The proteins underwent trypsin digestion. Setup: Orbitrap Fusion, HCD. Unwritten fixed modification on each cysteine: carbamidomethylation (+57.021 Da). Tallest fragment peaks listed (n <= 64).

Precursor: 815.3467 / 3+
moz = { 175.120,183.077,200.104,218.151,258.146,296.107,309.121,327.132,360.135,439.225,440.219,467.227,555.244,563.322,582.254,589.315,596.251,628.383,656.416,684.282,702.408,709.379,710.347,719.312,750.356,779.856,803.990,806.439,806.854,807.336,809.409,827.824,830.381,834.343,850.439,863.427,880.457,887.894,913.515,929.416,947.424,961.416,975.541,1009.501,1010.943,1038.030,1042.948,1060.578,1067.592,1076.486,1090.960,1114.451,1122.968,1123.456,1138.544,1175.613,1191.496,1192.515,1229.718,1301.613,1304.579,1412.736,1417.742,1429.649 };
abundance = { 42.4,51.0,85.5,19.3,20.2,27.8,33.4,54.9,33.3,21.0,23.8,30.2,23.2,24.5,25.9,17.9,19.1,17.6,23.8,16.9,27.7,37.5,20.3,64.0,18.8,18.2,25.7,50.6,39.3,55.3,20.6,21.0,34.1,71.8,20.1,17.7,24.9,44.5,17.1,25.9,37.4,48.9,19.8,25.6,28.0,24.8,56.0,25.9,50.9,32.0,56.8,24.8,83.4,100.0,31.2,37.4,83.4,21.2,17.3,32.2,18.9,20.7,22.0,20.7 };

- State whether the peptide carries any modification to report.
  Yes. Modification list: oxidation on M5.

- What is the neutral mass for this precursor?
  The value is 2443.018 Da, the product of (m/z − 1.00728) and 3.

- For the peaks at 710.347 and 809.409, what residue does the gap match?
  For a gap of 99.062, the match is valine (V), with residue mass 99.068.

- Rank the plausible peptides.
  AQCYM[Oxidation]DTEQYEEAVRDYEK
Posterior probability: 99%

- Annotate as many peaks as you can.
  183.077 is b2-17, 200.104 is b2, 258.146 is y2-18, 360.135 is b3, 439.225 is y3, 710.347 is y5, 779.856 is y12^2+, 809.409 is y6, 830.381 is y13^2+, 863.427 is y7-17, 880.457 is y7, 887.894 is y14^2+, 929.416 is y15-64^2+, 961.416 is y15^2+, 1009.501 is y8, 1010.943 is y16-64^2+, 1042.948 is y16^2+, 1090.960 is y17-64^2+, 1114.451 is y17-17^2+, 1122.968 is y17^2+, 1138.544 is y9, 1301.613 is y10, 1429.649 is y11

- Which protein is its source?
  DnaJ homolog subfamily C member 7 (DNAJC7, Q99615), residues 335 to 353.

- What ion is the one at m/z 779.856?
  The peak at m/z 779.856 is y12^2+: the last 12 residues (EQYEEAVRDYEK), charge 2+.

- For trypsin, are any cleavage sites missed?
  Cleavage did not occur after R15; the total is 1.